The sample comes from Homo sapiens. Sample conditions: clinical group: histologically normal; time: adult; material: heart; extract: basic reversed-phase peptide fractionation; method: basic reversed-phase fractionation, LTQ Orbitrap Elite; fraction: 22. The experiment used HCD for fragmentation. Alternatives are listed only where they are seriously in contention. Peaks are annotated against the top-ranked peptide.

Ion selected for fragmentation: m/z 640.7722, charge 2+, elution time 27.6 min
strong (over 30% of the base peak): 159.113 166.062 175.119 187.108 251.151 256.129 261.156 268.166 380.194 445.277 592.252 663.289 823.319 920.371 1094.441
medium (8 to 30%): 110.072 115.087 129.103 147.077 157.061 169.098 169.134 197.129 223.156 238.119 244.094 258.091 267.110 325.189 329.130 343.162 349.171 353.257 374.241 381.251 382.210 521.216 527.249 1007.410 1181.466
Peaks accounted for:
175.119 → y1 +R
521.216 → y4 +C[Carbamidomethyl]AD
592.252 → y5 +A
663.289 → y6 +A
823.319 → y7 +C[Carbamidomethyl]
1007.410 → y9 +SP
1094.441 → y10 +S
1181.466 → y11 +S
187.108 → b2 +VS
920.371 → b9
169.098 → b2-H2O
256.129 → b3-H2O
343.162 → b4-H2O
159.113 → a2
258.091 → int(PC[Carbamidomethyl])
329.130 → int(PC[Carbamidomethyl]A)
Best match: VSSSPC[Carbamidomethyl]AAC[Carbamidomethyl]ADR
Confidence: 99%
Next best: -
Theoretical neutral mass: 1279.5285 Da
Precursor mass error: +1.0 ppm
Explained intensity: 50%
Cleavages seen: 9 of 11
Source protein: C->U-editing enzyme APOBEC-2 (APOBEC2, Q9Y235)
Protein's organism: Homo sapiens
Precursor neutral mass: 1279.530 Da
Residues whose order the peaks leave open: S4-P5, A10-D11